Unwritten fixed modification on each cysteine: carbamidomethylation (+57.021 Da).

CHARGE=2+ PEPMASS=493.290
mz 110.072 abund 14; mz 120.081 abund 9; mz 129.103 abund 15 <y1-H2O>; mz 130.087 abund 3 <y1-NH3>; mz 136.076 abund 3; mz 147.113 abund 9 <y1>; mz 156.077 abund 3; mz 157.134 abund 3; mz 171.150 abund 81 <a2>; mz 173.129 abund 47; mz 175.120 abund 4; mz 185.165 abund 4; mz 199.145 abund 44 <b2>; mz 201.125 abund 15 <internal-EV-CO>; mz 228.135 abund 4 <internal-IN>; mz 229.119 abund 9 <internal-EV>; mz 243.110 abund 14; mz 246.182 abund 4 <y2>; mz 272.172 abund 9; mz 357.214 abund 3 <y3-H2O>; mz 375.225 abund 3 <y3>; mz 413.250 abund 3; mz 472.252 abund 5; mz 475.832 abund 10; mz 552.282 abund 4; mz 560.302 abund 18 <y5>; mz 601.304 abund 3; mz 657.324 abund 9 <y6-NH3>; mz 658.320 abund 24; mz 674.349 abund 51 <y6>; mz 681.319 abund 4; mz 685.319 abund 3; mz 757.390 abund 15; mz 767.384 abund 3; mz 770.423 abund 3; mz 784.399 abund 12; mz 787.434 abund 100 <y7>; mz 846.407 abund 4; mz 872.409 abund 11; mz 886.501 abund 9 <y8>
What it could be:
1. VVINGQEVK: highly likely, 90%
Mods: none | Monoisotopic mass: 984.5604 Da | Bond coverage: 7 of 8 | Residues whose order the peaks leave open: G5-Q6

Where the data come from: Source organism: Homo sapiens. The digest was prepared with trypsin. These are HCD spectra.